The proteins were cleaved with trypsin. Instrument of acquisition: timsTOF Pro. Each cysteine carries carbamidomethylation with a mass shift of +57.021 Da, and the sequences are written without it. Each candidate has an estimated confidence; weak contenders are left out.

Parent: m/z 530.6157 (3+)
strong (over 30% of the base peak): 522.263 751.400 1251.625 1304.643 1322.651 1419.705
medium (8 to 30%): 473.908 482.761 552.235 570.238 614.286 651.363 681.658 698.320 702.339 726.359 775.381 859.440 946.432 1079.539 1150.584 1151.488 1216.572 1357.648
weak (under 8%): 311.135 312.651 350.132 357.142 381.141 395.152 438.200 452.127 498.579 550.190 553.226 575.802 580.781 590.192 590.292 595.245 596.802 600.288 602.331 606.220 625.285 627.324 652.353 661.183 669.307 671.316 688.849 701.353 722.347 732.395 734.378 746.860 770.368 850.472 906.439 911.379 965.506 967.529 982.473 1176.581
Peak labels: {"522.263": "y4", "751.400": "y6 +TK", "850.472": "y7 +V", "482.761": "y8++ +N", "1079.539": "y9 +D", "1150.584": "y10 +A", "575.802": "y10++", "1251.625": "y11 +T", "1322.651": "y12 +A", "1419.705": "y13 +P", "473.908": "y13+++", "734.378": "y6-NH3", "1304.643": "y12-H2O", "701.353": "y13-H2O++", "722.347": "b8-H2O"}
Call: AVPATADNVTKFEAR
Chance of being right: 99%
Calculated mass: 1588.8209 Da; Mass error: +2.7 ppm; Backbone bonds with an ion: 9 of 14; Measured neutral mass: 1588.825 Da; Order taken from the database: A1-V2, T10-K11, F12-R15